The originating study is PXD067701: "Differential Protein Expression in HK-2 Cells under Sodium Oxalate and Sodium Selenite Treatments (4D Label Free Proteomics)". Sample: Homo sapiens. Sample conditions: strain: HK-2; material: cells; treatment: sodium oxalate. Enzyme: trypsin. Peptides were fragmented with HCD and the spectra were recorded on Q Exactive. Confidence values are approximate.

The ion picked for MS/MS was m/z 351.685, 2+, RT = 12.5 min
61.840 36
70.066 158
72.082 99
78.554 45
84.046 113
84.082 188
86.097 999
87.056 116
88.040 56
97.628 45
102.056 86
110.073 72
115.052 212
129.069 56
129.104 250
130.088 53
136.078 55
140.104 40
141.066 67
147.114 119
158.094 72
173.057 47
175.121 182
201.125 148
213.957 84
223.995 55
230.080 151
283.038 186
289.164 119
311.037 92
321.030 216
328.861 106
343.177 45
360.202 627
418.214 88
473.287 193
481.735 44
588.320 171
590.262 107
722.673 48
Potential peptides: {"GGDIANR": "98%"}
Modifications: none; Monoisotopic mass: 701.3457 Da; Explained intensity: 53%; Bonds covered: 5 of 6; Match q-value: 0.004; Source protein: Proliferation-associated protein 2G4 (PA2G4, Q9UQ80); Position in protein: 24-30; Organism: Homo sapiens; Precursor neutral mass: 701.355 Da; Specificity: one end was not made by the enzyme; Residues whose order the peaks leave open: none
Peaks accounted for:
175.121: y1
289.164: y2
360.202: y3
473.287: y4
588.320: y5
115.052: b2
230.080: b3
158.094: y1-17
343.177: y3-17
87.056: a2
173.057: internal GD
86.097: imm L/I
88.040: imm D